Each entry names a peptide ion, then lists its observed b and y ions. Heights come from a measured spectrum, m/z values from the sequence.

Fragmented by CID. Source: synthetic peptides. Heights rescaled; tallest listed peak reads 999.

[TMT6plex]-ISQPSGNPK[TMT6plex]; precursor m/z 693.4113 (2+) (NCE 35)
343.2543 230 b(1)
376.2757 60 y(1)
414.7425 60 y(6)^2+
430.2863 180 b(2)
473.3285 579 y(2)
522.2878 60 y(8)^2+
558.3448 599 b(3)
587.3714 50 y(3)
644.3929 140 y(4)
655.3976 30 b(4)
731.4249 50 y(5)
742.4297 50 b(5)
799.4511 40 b(6)
828.4777 999 y(6)
913.4941 380 b(7)
956.5363 50 y(7)
1010.5468 10 b(8)
1043.5682 480 y(8)

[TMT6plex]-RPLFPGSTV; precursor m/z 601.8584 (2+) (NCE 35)
219.1339 60 y(2)
306.1660 20 y(3)
372.2419 130 b(4)^2+
386.2713 250 b(1)
420.7683 90 b(5)^2+
449.2790 170 b(6)^2+
460.2402 699 y(5)
483.3241 80 b(2)
492.7950 460 b(7)^2+
543.3189 999 b(8)^2+
596.4081 60 b(3)
607.3086 40 y(6)
743.4766 839 b(4)
817.4454 90 y(8)
897.5508 110 b(6)
984.5828 160 b(7)
1085.6305 30 b(8)

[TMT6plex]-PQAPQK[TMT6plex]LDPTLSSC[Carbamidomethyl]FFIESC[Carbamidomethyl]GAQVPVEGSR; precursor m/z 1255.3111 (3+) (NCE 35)
448.2150 22 y(4)
455.2816 55 b(2)
526.3187 55 b(3)
554.8476 22 b(6)^2+
611.3896 55 b(7)^2+
644.3362 289 y(6)
668.9031 999 b(8)^2+
717.4294 22 b(9)^2+
743.4046 78 y(7)
744.8592 33 y(14)^2+
751.4300 33 b(5)
767.9533 55 b(10)^2+
818.3934 22 y(15)^2+
824.4954 44 b(11)^2+
868.0114 78 b(12)^2+
871.4632 44 y(8)
911.5273 44 b(13)^2+
942.5003 44 y(9)
971.9429 22 y(17)^2+
991.5427 89 b(14)^2+
999.5218 111 y(10)
1015.4589 22 y(18)^2+
1058.9750 33 y(19)^2+
1065.0769 100 b(15)^2+
1108.6879 33 b(6)
1115.5170 44 y(20)^2+
1138.6111 244 b(16)^2+
1159.5525 89 y(11)
1166.0409 55 y(21)^2+
1195.1532 178 b(17)^2+
1214.5673 133 y(22)^2+
1221.7720 89 b(7)
1246.5845 100 y(12)
1259.6744 44 b(18)^2+
1303.1904 122 b(19)^2+
1336.7990 344 b(8)
1375.6271 144 y(13)
1383.2058 33 b(20)^2+
1411.7166 33 b(21)^2+
1447.2351 111 b(22)^2+
1488.7111 166 y(14)
1511.2644 233 b(23)^2+
1534.8993 22 b(10)
1560.7986 511 b(24)^2+
1619.8074 122 y(27)^2+
1635.7795 33 y(15)
1647.9834 11 b(11)
1655.3259 22 y(28)^2+
1658.8591 44 b(26)^2+
1723.3805 55 b(27)^2+
1751.8912 11 b(28)^2+
1782.8479 11 y(16)
1795.4072 33 b(29)^2+

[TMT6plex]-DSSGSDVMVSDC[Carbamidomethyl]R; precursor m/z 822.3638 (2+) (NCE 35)
335.1496 919 y(2)
345.1971 150 b(1)
432.2292 60 b(2)
450.1765 20 y(3)
491.2101 20 y(8)^2+
519.2612 40 b(3)
537.2086 30 y(4)
576.2827 40 b(4)
636.2770 60 y(5)
663.3147 60 b(5)
767.3174 120 y(6)
778.3416 919 b(6)
866.3859 679 y(7)
877.4100 200 b(7)
981.4128 40 y(8)
1008.4506 230 b(8)
1068.4448 40 y(9)
1107.5189 220 b(9)
1125.4663 70 y(10)
1194.5510 50 b(10)
1212.4983 80 y(11)
1299.5304 170 y(12)
1309.5779 999 b(11)
1469.6085 40 b(12)

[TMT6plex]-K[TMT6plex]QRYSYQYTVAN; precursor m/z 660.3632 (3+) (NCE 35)
204.0979 47 y(2)
561.3452 31 b(5)^2+
567.2773 16 y(5)
587.4281 858 b(1)
642.8769 47 b(6)^2+
706.9062 203 b(7)^2+
788.4378 265 b(8)^2+
838.9617 671 b(9)^2+
888.4958 999 b(10)^2+
924.0144 937 b(11)^2+